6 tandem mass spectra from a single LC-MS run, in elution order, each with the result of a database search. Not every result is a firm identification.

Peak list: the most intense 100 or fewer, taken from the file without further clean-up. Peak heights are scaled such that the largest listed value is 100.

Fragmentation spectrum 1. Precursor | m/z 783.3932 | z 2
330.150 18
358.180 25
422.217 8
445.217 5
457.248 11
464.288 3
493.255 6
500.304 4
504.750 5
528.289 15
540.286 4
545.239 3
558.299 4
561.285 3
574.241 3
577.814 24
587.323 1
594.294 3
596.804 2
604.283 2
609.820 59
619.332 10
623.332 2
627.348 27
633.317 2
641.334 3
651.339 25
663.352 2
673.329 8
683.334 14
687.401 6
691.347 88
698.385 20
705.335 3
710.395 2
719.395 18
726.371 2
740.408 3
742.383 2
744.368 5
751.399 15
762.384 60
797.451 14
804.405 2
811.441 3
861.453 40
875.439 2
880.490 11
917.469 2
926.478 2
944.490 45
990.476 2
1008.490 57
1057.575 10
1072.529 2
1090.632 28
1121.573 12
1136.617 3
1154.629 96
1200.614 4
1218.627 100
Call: ISMPIM[+31.9898]VAPTAM[+15.9949]QK [30%]; alternatively ISM[+31.9898]PIMVAPTAM[+15.9949]QK [5%]
Same sequence; the site is what is uncertain.
Assigned peaks (top candidate): internal PTAM[+15.9949]Q = 545.239, y5 = 594.294, y6-CH4SO = 627.348, internal PIM[+31.9898]VAP = 641.334, y12-CH4SO²⁺ = 651.339, y12²⁺ = 683.334, y6 = 691.347, y7-CH4SO = 698.385, b6 = 705.335, y7-H2O = 744.368, prec-CH4SO²⁺ = 751.399, y7 = 762.384, y8-CH4SO = 797.451, b7 = 804.405, y8 = 861.453, b8 = 875.439

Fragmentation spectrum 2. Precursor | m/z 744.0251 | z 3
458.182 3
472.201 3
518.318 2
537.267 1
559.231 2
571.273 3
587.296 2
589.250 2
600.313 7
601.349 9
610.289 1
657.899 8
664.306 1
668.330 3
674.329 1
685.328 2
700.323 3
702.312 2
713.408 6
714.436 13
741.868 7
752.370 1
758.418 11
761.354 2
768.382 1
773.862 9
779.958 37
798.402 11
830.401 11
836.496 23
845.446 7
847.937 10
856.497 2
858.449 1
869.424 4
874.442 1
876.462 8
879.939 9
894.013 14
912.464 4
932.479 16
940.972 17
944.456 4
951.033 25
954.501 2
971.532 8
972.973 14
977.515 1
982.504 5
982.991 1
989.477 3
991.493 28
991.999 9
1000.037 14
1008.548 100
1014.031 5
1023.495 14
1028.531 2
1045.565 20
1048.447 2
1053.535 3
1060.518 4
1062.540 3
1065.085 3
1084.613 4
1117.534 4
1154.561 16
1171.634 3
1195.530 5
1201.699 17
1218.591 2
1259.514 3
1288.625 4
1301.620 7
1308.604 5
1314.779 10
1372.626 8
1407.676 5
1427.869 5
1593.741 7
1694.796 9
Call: SPTGEVIFGGETMRFW[+31.9898]DLR [30%]; alternatively SPTGEVIFGGETM[+31.9898]RFWDLR [5%]
Same sequence; the site is what is uncertain.
Assigned peaks (top candidate): b5 = 472.201, b6 = 571.273, y11²⁺ = 700.323, y5 = 768.382, y12²⁺ = 773.862, y13²⁺ = 830.401, y14²⁺ = 879.939, y15²⁺ = 944.456, y16²⁺ = 972.973, y17²⁺ = 1023.495

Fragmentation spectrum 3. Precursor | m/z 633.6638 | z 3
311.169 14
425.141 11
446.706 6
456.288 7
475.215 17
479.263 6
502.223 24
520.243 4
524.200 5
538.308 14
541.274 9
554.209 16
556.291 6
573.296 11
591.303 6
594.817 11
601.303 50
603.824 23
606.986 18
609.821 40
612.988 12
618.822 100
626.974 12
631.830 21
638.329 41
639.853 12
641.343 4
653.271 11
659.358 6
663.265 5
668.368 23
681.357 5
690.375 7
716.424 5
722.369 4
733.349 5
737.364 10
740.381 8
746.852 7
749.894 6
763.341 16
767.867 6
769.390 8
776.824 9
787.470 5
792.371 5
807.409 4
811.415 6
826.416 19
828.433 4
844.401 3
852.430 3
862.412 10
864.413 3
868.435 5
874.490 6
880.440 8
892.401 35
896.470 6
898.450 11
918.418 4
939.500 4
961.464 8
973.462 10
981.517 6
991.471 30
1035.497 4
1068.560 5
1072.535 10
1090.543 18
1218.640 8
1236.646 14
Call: QLDYVPATISALEEVVK with an aluminium ion in place of three protons (+23.958 Da) (unlocalised) [40%]
Assigned peaks: y4-H2O = 456.288, b4 = 520.243, b5-H2O = 601.303, y12-H2O²⁺ = 631.830, y13²⁺ = 690.375, y6-H2O = 722.369, y6 = 740.381, b7-H2O = 769.390, y7 = 811.415, y8-H2O = 880.440, y8 = 898.450

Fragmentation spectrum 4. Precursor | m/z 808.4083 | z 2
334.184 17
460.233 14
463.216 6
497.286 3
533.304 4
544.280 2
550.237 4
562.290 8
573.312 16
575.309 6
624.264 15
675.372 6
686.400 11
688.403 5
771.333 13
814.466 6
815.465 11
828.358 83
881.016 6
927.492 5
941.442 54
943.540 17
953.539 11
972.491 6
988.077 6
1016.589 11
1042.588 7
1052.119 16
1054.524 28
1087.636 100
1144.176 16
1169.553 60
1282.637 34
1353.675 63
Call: VYALDLLGFGW[+31.9898]SDK [85%]
Chemical formula: C76H110N16O23
Intensity explained: 54%
Bonds covered: 8 of 13
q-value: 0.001
Order not shown by the fragments: V1-Y2, G10-K14
Assigned peaks: b5-H2O = 544.280, b5 = 562.290, y5 = 624.264, b6 = 675.372, y6 = 771.333, y7 = 828.358, y8 = 941.442, y9 = 1054.524, y10 = 1169.553, y11 = 1282.637, y12 = 1353.675

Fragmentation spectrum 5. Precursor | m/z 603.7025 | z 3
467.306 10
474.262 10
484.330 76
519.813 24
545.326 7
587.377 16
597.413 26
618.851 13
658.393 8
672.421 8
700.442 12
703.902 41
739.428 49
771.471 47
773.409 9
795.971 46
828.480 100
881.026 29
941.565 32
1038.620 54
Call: FVVQLLAPLGC[+71.0371]LPIVR [75%]
Assigned peaks: y4-NH3 = 467.306, b4 = 474.262, y4 = 484.330, y9²⁺ = 519.813, y5 = 597.413, b6 = 700.442, b7 = 771.471, y7 = 828.480, y8 = 941.565, b10 = 1038.620

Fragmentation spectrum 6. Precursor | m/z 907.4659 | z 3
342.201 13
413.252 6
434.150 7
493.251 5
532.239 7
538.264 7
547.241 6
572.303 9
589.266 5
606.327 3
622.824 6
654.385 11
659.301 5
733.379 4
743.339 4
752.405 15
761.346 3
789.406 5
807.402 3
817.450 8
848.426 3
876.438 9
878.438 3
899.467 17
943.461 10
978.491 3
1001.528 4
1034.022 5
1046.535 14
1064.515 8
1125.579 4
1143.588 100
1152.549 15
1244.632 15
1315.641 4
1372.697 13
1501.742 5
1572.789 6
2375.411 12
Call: DLLAQLYPSFAEGATPFFTLNW[+3.9949]SK [85%]
Chemical formula: C129H186N28O37
Intensity explained: 71%
Bonds covered: 13 of 23
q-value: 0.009
Order not shown by the fragments: D1-L3, A4-L6, P8-S9, G13-A14, T19-L20, N21-K24
Assigned peaks: b3 = 342.201, internal TPFF = 493.251, y4 = 538.264, y9²⁺ = 572.303, internal PSFAEG = 589.266, internal PFFTL = 606.327, y10²⁺ = 622.824, b6 = 654.385, y6 = 752.405, b7 = 817.450, y7 = 899.467, y17-H2O²⁺ = 943.461, b9 = 1001.528, y8 = 1046.535, y9-H2O = 1125.579, y9 = 1143.588, y10 = 1244.632, y12 = 1372.697, y13 = 1501.742, y14 = 1572.789

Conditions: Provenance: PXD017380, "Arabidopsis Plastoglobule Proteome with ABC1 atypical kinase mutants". In terms of species, the sample is from Arabidopsis thaliana. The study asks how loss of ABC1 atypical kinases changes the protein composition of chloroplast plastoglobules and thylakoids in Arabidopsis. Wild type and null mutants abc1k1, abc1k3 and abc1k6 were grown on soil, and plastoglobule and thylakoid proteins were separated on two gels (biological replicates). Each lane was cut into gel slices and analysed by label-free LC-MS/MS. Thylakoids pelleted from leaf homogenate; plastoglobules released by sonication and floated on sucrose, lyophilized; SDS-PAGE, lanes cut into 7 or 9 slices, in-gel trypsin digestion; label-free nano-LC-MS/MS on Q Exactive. Sample details: strain: Col-0; time: 2.5 weeks growth; medium: soil, 16 hour photoperiod. The proteins underwent trypsin digestion. Run on Q Exactive.